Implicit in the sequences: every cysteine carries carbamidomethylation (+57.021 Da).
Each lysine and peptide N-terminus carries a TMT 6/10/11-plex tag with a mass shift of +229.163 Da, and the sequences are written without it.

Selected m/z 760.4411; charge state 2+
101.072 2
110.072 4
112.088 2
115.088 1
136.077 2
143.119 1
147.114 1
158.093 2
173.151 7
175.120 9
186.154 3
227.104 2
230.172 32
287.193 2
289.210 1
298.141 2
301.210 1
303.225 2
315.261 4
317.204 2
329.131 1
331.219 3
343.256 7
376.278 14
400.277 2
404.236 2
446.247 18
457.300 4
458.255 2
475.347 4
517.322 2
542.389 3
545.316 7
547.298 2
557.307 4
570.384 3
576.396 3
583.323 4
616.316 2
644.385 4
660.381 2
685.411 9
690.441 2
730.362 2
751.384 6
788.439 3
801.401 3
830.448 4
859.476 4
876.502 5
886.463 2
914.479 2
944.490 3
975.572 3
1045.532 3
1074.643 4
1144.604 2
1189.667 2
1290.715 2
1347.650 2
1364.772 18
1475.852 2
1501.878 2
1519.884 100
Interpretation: TDVVDANTVK [secure]
Modified residues: only the fixed ones
Formula: C60[13C]8H116N14[15N]2O22
Theoretical neutral mass: 1518.8659 Da
Neutral mass: 1518.868 Da
Stretches of unproven order: D5-A6
Interpreted peaks:
mz,ion
376.278,y_1
475.347,y_2
576.396,y_3
690.441,y_4
876.502,y_6
975.572,y_7
1074.643,y_8
1189.667,y_9
331.219,b_1
446.247,b_2
545.316,b_3
644.385,b_4
830.448,b_6
944.490,b_7
1045.532,b_8
1144.604,b_9
859.476,y_6-NH3
303.225,a_1
517.322,a_3
1519.884,parent
230.172,cleaved tag

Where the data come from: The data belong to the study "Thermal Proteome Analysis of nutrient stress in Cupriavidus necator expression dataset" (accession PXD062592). Organism of origin: Cupriavidus necator H16. Conditions of this sample: strain: H16; material: cells. Protease for the digest: trypsin. The mass spectrometer was Q Exactive. Fragment peaks have been charge-reduced to 1+ wherever their charge could be determined.